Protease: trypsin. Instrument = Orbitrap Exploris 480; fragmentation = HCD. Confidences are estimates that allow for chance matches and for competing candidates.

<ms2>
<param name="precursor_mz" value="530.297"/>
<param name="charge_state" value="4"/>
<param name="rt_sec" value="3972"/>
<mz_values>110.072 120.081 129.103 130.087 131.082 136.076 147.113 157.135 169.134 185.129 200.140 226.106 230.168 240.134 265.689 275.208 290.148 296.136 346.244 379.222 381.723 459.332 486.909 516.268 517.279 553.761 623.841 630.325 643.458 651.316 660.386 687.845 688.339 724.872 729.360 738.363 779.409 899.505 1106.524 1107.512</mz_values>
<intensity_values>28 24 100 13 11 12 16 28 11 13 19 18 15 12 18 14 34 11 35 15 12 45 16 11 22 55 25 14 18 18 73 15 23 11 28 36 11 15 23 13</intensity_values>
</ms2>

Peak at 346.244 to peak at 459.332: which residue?
The two peaks differ by 113.088; this matches leucine or isoleucine (L/I), residue mass 113.084.

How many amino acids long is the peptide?
The peptide has 19 residues.

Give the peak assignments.
y1 = 147.113; y2 = 275.208; y3 = 346.244; y4 = 459.332; y4++ = 230.168; y5++ = 265.689; y6 = 643.458; b3 = 296.136; b9++ = 516.268; b11++ = 630.325; b12++ = 687.845; b13++ = 738.363; y1-H2O = 129.103; y1-NH3 = 130.087; b13-H2O++ = 729.360; a2 = 131.082; immonium H = 110.072

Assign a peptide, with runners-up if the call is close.
GTHEEVHKLVEDTLALAKK
Reliability: secure, 99%
Other possibilities: nothing close